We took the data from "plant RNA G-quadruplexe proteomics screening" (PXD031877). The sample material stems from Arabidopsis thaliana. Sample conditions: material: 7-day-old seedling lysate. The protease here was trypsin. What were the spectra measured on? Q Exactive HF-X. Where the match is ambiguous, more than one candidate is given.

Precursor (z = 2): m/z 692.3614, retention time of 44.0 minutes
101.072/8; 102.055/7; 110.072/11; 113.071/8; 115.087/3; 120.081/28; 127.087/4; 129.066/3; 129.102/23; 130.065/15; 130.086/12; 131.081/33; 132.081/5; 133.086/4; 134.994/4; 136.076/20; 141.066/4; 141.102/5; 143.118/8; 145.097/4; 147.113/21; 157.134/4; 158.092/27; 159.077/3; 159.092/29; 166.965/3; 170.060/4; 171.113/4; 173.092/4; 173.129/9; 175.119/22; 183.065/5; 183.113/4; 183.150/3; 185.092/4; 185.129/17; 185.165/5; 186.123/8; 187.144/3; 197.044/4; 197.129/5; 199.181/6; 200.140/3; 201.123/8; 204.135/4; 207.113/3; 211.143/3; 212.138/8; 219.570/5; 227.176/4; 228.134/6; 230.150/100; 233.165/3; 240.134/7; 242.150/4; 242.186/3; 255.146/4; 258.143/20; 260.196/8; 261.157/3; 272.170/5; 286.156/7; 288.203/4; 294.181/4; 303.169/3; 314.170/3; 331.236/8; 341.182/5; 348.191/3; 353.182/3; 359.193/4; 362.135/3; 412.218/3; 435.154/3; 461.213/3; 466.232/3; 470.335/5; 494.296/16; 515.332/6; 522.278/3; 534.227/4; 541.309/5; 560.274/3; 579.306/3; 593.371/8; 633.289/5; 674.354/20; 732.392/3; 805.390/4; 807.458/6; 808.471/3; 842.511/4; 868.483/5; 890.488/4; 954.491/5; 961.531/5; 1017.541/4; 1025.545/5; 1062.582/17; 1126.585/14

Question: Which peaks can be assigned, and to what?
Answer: y(1) 147.113, y(2) 260.196, y(3) 331.236, y(4) 494.296, y(5) 593.371, y(7) 807.458, y(8) 954.491, y(9) 1025.545, y(10) 1126.585, b(1) 159.077, b(2) 258.143, b(3) 359.193, y(1)-18 129.102, y(1)-17 130.086, y(2)-18 242.186, y(9)-64 961.531, y(10)-64 1062.582, b(2)-18 240.134, b(3)-18 341.182, b(4)-18 412.218, a(1) 131.081, a(2) 230.150, internal DVV 314.170, internal YAL 348.191, internal TAM(+15.99)D 435.154, imm. Y 136.076

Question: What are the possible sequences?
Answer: (+57.02)-TVTAM(+15.99)DVVYALK 85%

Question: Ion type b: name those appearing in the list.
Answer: b1, b2 and b3.

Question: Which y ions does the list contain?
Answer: y1, y2, y3, y4, y5, y7, y8, y9 and y10.

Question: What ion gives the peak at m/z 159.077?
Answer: The identity of the m/z 159.077 peak is b(1): the first residue (T), charge 1+.

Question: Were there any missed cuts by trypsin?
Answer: Missed sites: 0.